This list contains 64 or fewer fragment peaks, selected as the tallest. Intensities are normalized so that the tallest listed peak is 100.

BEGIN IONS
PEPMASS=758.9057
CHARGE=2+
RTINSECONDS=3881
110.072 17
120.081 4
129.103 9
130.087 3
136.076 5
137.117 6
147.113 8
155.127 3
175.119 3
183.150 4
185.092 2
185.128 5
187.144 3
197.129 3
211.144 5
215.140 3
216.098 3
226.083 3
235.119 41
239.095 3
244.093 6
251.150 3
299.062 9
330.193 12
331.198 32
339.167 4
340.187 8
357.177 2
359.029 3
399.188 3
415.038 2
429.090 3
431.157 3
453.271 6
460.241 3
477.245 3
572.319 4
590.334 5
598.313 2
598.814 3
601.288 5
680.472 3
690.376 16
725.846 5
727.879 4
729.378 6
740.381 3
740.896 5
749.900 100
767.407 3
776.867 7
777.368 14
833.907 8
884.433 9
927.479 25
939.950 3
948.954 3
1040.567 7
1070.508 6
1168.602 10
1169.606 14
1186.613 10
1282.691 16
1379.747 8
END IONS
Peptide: HPLELPTPTAEPSK
Chance of being right: 99%
Formula: C68H109N17O22
Residues the ladder does not order: P6-T7, P8-A10, P12-S13
Peak assignments: 110.072 H immonium, 129.103 y1-H2O, 130.087 y1-NH3, 147.113 y1, 183.150 internal PL-CO, 185.092 internal PS, 211.144 internal PL, 235.119 b2, 330.193 b3-H2O, 331.198 y3, 340.187 internal PLE, 399.188 internal PTAE, 453.271 internal PLEL, 460.241 y4, 477.245 b4, 572.319 b5-H2O, 590.334 b5, 690.376 y13^2, 729.378 y7, 749.900 precursor-H2O^2, 927.479 y9, 1040.567 y10, 1168.602 b11-H2O, 1169.606 y11, 1186.613 b11, 1282.691 y12, 1379.747 y13

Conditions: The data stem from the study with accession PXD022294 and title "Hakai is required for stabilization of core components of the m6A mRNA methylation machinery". The material is from Drosophila melanogaster. The sample: strain: S2R+; material: cells; silac mix: Hakai knockdown (heavy) vs lacZ control knockdown (light), forward. Proteolytic enzyme: trypsin. For these measurements the instrument was Q Exactive Plus and fragmentation was done by HCD.